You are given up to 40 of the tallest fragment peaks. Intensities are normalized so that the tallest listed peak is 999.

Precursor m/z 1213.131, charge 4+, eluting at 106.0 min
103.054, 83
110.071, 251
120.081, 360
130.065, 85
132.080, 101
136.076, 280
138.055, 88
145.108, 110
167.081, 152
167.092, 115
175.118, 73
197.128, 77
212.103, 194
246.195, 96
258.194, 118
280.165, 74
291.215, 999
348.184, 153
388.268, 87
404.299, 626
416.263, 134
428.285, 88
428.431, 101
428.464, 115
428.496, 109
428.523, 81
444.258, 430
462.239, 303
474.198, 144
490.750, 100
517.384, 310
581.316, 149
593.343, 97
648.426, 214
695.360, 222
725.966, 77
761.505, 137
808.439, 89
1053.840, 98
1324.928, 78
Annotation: y1 at 291.215; y2 at 404.299; y3 at 517.384; y4 at 648.426; y5 at 761.505; b1 at 258.194; b3 at 444.258; y13-H2O^2 at 808.439; a3 at 416.263; imm(H) at 110.071; imm(F) at 120.081; imm(Y) at 136.076; cleaved tag at 145.108
Best candidate: (+144.10)-LGEDNINVVEGNEQFISASK(+144.10)SIVHPSYNSNTLNNDIMLIK(+144.10)
Confidence: uncertain
Close rivals: none found
Observed mass: 4848.495 Da

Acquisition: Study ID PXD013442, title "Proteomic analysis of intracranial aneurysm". Species sampled: Homo sapiens. The sample: material: brain vessel tissue; groups in itraq mix: control and three intracranial aneurysm subgroups (pooled). Protease used: trypsin. Spectra were acquired by HCD fragmentation; the instrument was LTQ Orbitrap.